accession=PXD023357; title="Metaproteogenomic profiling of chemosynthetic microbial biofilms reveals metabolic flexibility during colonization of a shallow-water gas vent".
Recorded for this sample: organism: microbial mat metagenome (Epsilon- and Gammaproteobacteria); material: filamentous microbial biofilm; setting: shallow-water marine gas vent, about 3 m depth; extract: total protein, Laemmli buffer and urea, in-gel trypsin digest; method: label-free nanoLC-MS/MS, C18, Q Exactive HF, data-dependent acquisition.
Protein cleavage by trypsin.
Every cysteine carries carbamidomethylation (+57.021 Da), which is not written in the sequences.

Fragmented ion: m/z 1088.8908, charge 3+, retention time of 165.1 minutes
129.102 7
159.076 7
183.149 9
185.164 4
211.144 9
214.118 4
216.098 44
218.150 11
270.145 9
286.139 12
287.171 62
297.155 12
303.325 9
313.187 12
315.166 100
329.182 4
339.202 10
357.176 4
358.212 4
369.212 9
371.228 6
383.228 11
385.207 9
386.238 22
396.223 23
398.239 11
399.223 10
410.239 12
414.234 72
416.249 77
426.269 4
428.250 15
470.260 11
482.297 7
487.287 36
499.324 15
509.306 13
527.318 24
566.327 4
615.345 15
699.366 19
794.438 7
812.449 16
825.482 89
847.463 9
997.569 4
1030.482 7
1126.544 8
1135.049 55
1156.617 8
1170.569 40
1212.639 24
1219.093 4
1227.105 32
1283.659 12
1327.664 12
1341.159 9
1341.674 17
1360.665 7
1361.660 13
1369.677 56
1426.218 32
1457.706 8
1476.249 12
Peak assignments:
129.102  y1-H2O
159.076  b2
183.149  int PI-CO
211.144  int PI
214.118  int GGV
216.098  b3
218.150  y2
270.145  int APT
286.139  int IGD
287.171  a4
297.155  b4-H2O
313.187  int IQA
315.166  b4
339.202  int PIQ
358.212  int PIF
385.207  int VIGD
386.238  a5
396.223  b5-H2O
398.239  y4-H2O
399.223  y4-NH3
410.239  int PIQA
414.234  b5
416.249  y4
470.260  y5-NH3
487.287  y5
499.324  a6
509.306  b6-H2O
527.318  b6
566.327  b7-H2O
615.345  y6
699.366  b8
794.438  b9-H2O
812.449  b9
825.482  y8
1126.544  y21-NH3++
1135.049  y21++
1170.569  y22++
1212.639  y12
1227.105  y23++
1283.659  y24++
1327.664  y13
1341.159  y25++
1360.665  y26-H2O++
1369.677  y26++
1426.218  y27++
First choice: TGGVVIGDIIAPIFFNTAEDGGCIPIQAPTAK, carrying a sodium ion in place of a proton (+21.982 Da) at an undetermined site
ID confidence: 90%
Next best: -
Measured neutral mass: 3263.651 Da